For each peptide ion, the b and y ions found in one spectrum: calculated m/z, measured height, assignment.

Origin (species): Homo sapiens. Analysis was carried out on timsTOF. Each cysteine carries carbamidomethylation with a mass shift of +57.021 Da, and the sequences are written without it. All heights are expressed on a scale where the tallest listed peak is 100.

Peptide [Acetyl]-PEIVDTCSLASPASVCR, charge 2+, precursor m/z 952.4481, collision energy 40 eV
382.197 90 b3
481.266 41 b4
521.250 100 y4
689.340 92 y6
776.372 77 y7
847.409 87 y8
857.371 66 b7
1047.525 33 y10
1128.524 37 b10
1207.556 41 y11

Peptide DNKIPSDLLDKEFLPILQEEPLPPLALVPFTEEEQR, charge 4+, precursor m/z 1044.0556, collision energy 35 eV
518.241 84 y8 2+
567.775 100 y9 2+
624.317 41 y10 2+
813.430 40 y14 2+
938.421 24 y7
976.541 36 b17 2+
1035.474 78 y8
1134.543 34 y9
1169.612 89 b20 2+
1274.681 51 b22 2+
1520.336 52 b27 2+
1569.870 38 b28 2+

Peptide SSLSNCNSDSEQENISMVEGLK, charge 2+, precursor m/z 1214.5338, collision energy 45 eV
317.218 77 y3
446.261 81 y4
545.329 86 y5
649.261 83 b6
763.402 100 y7
1181.438 40 b11

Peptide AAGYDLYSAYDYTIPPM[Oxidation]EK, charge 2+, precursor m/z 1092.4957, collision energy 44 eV
520.244 8 y4
591.277 21 b6
617.296 100 y5
730.380 10 y6
754.341 25 b7
831.428 19 y7
841.373 12 b8
912.410 17 b9
1075.473 35 b10
1109.518 16 y9
1190.500 8 b11
1454.611 24 b13
1567.695 23 b14

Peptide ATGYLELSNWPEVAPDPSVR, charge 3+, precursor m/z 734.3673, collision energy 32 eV
335.680 67 y6 2+
371.198 42 y7 2+
458.272 26 y4
506.261 32 b5
533.780 100 y10 2+
573.299 45 y5
626.820 56 y11 2+
635.304 48 b6
670.352 64 y6
727.357 45 y13 2+
741.389 34 y7
748.388 53 b7
835.420 27 b8
840.457 34 y8
969.500 28 y9
986.494 25 y17 2+
1066.553 26 y10
1135.542 20 b10
1361.637 34 b12
1460.706 14 b13

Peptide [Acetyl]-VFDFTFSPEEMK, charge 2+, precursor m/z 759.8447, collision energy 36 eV
289.155 48 b2
404.182 64 b3
407.196 100 y3
551.250 45 b4
633.291 17 y5
652.298 30 b5
720.323 81 y6
799.366 42 b6
867.392 94 y7
968.439 43 y8
1115.508 27 y9
1230.535 23 y10